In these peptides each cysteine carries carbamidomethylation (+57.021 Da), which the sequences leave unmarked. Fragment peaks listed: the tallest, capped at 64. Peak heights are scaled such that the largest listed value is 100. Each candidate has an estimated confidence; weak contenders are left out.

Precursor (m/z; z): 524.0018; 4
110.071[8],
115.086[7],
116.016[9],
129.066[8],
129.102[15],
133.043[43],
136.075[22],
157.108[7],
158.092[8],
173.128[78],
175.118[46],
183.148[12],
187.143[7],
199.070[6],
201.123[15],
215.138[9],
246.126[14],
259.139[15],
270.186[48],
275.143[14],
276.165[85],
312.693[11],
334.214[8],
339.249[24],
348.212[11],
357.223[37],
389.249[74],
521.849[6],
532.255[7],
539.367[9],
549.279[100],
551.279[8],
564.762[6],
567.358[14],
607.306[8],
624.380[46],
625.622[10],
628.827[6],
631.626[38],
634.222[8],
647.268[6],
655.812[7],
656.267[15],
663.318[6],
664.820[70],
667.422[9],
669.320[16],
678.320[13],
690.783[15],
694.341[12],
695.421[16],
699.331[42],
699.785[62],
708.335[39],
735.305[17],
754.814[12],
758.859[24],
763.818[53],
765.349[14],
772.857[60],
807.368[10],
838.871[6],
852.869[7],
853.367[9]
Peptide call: SLRPIGASCRDDSECITR, confident, 99%
Modified residues: only the fixed ones
Formula: C82H141N29O31S2
Protein match: Liver-expressed antimicrobial peptide 2 (LEAP2, Q969E1)
Precursor neutral mass: 2091.978 Da
Peak annotations:
110.071[8] "?",
115.086[7] "?",
116.016[9] "?",
129.066[8] "GA internal",
129.102[15] "?",
133.043[43] "imm(C(cam))",
136.075[22] "?",
157.108[7] "y1-H2O",
158.092[8] "y1-NH3",
173.128[78] "a2",
175.118[46] "y1",
183.148[12] "?",
187.143[7] "IT-CO internal",
199.070[6] "?",
201.123[15] "b2",
215.138[9] "IT internal",
246.126[14] "?",
259.139[15] "y2-NH3",
270.186[48] "?",
275.143[14] "y4(2+)",
276.165[85] "y2",
312.693[11] "b6(2+)",
334.214[8] "?",
339.249[24] "?",
348.212[11] "b7(2+)",
357.223[37] "b3",
389.249[74] "y3",
521.849[6] "?",
532.255[7] "y4-NH3",
539.367[9] "a5",
549.279[100] "y4",
551.279[8] "?",
564.762[6] "?",
567.358[14] "b5",
607.306[8] "b11(2+)",
624.380[46] "b6",
625.622[10] "?",
628.827[6] "?",
631.626[38] "y16(3+)",
634.222[8] "?",
647.268[6] "y10-H2O(2+)",
655.812[7] "b12-H2O(2+)",
656.267[15] "y10(2+)",
663.318[6] "?",
664.820[70] "b12(2+)",
667.422[9] "a7",
669.320[16] "y17(3+)",
678.320[13] "y5",
690.783[15] "y11-H2O(2+)",
694.341[12] "?",
695.421[16] "b7",
699.331[42] "b13-H2O(2+)",
699.785[62] "y11(2+)",
708.335[39] "b13(2+)",
735.305[17] "y12(2+)",
754.814[12] "y13-H2O(2+)",
758.859[24] "?",
763.818[53] "y13(2+)",
765.349[14] "y6",
772.857[60] "b14(2+)",
807.368[10] "?",
838.871[6] "?",
852.869[7] "b15(2+)",
853.367[9] "b15(2+) iso1"

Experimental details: organism=Homo sapiens. Sample conditions: material: urine; clinical group: healthy; extract: protein fraction (ultrafiltration retentate, digested); fraction: fraction 7-9; method: LC-MS/MS, Q Exactive. Ion dissociation was performed by HCD.